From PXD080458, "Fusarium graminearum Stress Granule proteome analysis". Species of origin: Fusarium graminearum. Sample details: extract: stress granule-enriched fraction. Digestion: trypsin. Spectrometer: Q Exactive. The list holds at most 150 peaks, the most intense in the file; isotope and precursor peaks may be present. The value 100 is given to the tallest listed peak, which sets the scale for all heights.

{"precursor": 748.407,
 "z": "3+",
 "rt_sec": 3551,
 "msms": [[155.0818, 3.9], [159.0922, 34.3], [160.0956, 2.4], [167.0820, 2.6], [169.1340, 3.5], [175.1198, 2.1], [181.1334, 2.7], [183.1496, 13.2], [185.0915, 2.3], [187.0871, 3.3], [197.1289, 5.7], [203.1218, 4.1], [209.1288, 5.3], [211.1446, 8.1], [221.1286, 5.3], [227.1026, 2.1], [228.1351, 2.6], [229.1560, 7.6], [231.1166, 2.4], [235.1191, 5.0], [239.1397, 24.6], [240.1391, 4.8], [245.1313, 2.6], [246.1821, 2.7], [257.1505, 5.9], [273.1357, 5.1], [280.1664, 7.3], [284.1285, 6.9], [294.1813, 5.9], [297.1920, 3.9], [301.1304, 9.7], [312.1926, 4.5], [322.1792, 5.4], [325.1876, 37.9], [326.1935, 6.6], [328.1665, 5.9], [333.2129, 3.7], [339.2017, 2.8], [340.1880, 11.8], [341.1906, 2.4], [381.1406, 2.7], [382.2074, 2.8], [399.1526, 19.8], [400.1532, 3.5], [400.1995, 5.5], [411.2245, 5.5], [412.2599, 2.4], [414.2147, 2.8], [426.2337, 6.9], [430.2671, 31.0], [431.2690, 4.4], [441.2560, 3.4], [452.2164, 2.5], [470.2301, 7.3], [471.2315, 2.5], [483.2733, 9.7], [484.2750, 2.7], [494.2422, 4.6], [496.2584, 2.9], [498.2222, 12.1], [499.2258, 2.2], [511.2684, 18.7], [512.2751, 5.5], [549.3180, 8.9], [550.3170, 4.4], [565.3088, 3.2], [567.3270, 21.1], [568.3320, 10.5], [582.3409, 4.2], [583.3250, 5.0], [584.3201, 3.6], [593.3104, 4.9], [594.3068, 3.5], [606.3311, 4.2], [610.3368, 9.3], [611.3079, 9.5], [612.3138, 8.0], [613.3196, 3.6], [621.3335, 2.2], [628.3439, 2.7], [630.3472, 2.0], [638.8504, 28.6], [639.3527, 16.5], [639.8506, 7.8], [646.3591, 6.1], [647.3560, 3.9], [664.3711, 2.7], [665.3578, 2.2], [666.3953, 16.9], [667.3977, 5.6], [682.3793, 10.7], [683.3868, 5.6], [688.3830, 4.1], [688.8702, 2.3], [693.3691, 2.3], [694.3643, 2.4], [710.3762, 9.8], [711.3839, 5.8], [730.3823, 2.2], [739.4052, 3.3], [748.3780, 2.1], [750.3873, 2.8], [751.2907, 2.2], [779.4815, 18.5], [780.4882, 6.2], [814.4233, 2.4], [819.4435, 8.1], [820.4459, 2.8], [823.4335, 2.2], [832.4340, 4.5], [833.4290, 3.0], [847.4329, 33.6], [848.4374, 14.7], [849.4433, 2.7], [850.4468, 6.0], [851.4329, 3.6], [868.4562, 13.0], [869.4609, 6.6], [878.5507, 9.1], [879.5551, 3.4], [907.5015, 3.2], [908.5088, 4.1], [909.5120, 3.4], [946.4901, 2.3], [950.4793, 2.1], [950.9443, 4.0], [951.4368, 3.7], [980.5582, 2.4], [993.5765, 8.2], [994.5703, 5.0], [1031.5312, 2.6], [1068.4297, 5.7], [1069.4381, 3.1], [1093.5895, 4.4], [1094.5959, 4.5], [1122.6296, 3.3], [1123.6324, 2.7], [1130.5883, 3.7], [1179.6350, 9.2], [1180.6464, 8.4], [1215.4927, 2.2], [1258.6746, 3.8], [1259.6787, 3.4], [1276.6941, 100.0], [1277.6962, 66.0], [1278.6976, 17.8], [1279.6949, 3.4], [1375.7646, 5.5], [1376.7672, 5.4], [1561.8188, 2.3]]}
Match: (ac)-ITTPINWVPGEDVIVHPSVK (0.85)
Molecular formula: C104H163N25O30 | Protein match: Thioredoxin domain-containing protein (FUG_LOCUS343290, A0A4E9EDH4) | Organism: Gibberella zeae | Residues the ladder does not order: I1-T2, T3-N6, V19-K20
Matched peaks: 155.0818 (int(PG)), 159.0922 (W immonium), 160.0956 (W immonium isotope), 167.0820 (int(PS-H2O)), 169.1340 (int(VP-CO)), 183.1496 (int(PI-CO)), 185.0915 (int(PS)), 197.1289 (int(VP)), 211.1446 (int(PI)), 228.1351 (int(IN)), 229.1560 (a2+), 235.1191 (int(HP)), 239.1397 (b2-H2O+), 246.1821 (y2+), 257.1505 (b2+), 273.1357 (int(NW-CO)), 294.1813 (int(TPI-H2O)), 301.1304 (int(NW)), 312.1926 (int(TPI)), 325.1876 (y6-NH3++), 333.2129 (y3+), 340.1880 (b3-H2O+), 341.1906 (b3-H2O+ isotope), 399.1526 (int(PGED)), 400.1532 (int(PGED) isotope), 400.1995 (int(NWV)), 412.2599 (y4-H2O+), 414.2147 (int(INW)), 426.2337 (int(TPIN)), 430.2671 (y4+), 431.2690 (y4+ isotope), 498.2222 (int(PGEDV)), 499.2258 (int(PGEDV) isotope), 511.2684 (int(PINW)), 512.2751 (int(PINW) isotope), 549.3180 (y5-H2O+), 550.3170 (y5-H2O+ isotope), 567.3270 (y5+), 568.3320 (y5+ isotope), 610.3368 (int(PINWV)), 611.3079 (int(PGEDVI)), 638.8504 (y12++), 639.3527 (y12++ isotope), 639.8506 (y12++ 2nd isotope), 664.3711 (b6-H2O+), 665.3578 (b6-NH3+), 666.3953 (y6+), 667.3977 (y6+ isotope), 682.3793 (b6+), 683.3868 (b6+ isotope), 688.3830 (y13++), 779.4815 (y7+), 780.4882 (y7+ isotope), 850.4468 (b7-H2O+), 851.4329 (b7-NH3+), 868.4562 (b7+), 869.4609 (b7+ isotope), 878.5507 (y8+), 879.5551 (y8+ isotope), 993.5765 (y9+), 1122.6296 (y10+), 1123.6324 (y10+ isotope), 1179.6350 (y11+), 1180.6464 (y11+ isotope), 1258.6746 (y12-H2O+), 1259.6787 (y12-H2O+ isotope), 1276.6941 (y12+), 1277.6962 (y12+ isotope), 1278.6976 (y12+ 2nd isotope), 1279.6949 (y12+ 3rd isotope), 1375.7646 (y13+), 1376.7672 (y13+ isotope)